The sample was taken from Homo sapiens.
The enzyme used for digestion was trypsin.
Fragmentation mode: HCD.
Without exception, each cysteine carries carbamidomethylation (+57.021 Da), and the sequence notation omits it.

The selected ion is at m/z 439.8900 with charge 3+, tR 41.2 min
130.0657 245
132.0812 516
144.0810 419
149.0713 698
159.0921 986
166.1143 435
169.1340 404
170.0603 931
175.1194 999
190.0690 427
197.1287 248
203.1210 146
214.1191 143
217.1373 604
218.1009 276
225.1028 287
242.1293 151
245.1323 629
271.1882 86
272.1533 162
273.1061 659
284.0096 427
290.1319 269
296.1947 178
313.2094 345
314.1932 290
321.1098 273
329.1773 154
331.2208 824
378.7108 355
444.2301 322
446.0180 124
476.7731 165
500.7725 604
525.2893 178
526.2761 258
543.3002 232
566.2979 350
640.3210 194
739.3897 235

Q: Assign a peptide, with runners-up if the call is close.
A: WMLMVNPDRR (very high)

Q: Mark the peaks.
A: {"y1": 175.1194, "Imm-W": 159.0921, "y2": 331.2208, "int. ML": 245.1323, "int. ML-CO": 217.1373, "y8++": 500.7725, "y2++": 166.1143, "y6++": 378.7108, "y9++": 566.2979, "y2-H2O": 313.2094, "y7++": 444.2301, "y2-NH3": 314.1932, "a2": 290.1319, "y4-NH3": 526.2761, "y6-NH3": 739.3897, "y4": 543.3002, "y5-NH3": 640.3210, "y4-H2O": 525.2893, "y4++": 272.1533, "y5++": 329.1773, "int. VN": 214.1191}

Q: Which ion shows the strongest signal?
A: The peak at m/z 175.1194 is the ion y1, which here means the last residue (R), charge 1+.

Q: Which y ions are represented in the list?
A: y1, y2, y4, y5, y6, y7, y8 and y9.

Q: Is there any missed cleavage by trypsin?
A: Missed after R9; count 1.